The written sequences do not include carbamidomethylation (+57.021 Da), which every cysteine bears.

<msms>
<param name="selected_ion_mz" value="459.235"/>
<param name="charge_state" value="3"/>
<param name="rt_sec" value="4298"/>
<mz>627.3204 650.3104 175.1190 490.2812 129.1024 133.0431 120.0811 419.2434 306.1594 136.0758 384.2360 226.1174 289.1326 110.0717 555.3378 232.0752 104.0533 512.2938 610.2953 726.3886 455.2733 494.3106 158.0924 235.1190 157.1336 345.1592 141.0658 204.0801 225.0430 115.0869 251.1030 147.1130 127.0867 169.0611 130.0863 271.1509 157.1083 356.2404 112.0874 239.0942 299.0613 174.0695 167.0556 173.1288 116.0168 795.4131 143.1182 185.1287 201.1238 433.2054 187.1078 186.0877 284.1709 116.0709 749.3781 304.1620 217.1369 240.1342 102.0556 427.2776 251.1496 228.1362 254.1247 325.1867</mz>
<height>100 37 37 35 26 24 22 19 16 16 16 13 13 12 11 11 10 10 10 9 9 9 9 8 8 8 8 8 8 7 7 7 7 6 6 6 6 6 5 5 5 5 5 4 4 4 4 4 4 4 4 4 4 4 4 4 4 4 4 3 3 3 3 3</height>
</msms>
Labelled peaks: 175.1190 is y1 +R; 306.1594 is y2 +M; 419.2434 is y3 +I; 490.2812 is y4 +A; 650.3104 is y5 +C; 749.3781 is y6 +V; 610.2953 is y11 2+; 271.1509 is b2 +RN; 384.2360 is b3 +L; 455.2733 is b4 +A; 512.2938 is b5 +G; 627.3204 is b6 +D; 726.3886 is b7 +V; 157.1083 is y1-H2O; 158.0924 is y1-NH3; 289.1326 is y2-NH3; 254.1247 is b2-NH3; 356.2404 is a3; 427.2776 is a4; 157.1336 is internal LA-CO; 185.1287 is internal LA; 204.0801 is internal CA-CO; 228.1362 is internal NL; 232.0752 is internal CA; 345.1592 is internal CAI; 104.0533 is immonium M; 112.0874 is immonium R-NH3; 133.0431 is immonium C(cam)
Candidates, best first:
1) RNLAGDVCAIMR [99%]
Modifications: only the fixed ones
Monoisotopic mass: 1374.6860 Da
Explained intensity: 63%
Backbone bonds with an ion: 11 of 11
Taxon: Homo sapiens
Precursor neutral mass: 1374.683 Da

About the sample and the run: Sample species: Homo sapiens. Sample conditions: material: peripheral blood mononuclear cells; treatment: inflammatory stimulation plus dexamethasone; extract: nuclear proteins; method: Q Exactive LC-MS/MS. Protein digestion was performed with trypsin. Peptide fragmentation: HCD.